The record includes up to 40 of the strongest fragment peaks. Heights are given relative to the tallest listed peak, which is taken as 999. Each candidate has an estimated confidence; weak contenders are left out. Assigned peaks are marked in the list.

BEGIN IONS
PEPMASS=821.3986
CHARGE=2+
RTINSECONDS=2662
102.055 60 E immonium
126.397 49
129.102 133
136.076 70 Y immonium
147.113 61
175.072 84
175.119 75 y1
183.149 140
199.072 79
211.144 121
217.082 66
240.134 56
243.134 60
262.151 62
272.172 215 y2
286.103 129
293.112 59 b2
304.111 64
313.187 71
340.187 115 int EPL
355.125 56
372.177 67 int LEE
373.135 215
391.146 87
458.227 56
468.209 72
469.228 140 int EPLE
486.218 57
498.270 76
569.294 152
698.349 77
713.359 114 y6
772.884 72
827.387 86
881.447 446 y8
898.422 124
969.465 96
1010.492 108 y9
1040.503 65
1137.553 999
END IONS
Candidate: YEPLEEPAPSEQPR
How sure: high
Modified residues: none; Chemical formula: C72H108N18O26; Calculated monoisotopic mass: 1640.7682 Da; Precursor mass error: +8.8 ppm; Source protein: Required for drug-induced death protein 1 (C1orf115, Q9H7X2); Residues: 78-91; Taxon: Homo sapiens; Precursor neutral mass: 1640.783 Da; Residues the ladder does not order: Y1-E2, P3-E5, P7-A8, P9-Q12
Likely also present: SSESLPAAAEEAPEPR (2+), giving 175.072: b2 | 304.111: b3 | 391.146: b4 | 498.270: y4 | 698.349: y6 | 827.387: y7 | 898.422: y8 | 969.465: y9 | 1040.503: y10 | 1137.553: y11

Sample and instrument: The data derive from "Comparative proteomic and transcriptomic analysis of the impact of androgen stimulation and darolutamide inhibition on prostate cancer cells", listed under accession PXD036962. Sample origin: Homo sapiens. Experimental condition: strain: VCaP; material: prostate cancer cell line. Protease: trypsin. Instrument = Q Exactive Plus; fragmentation = HCD.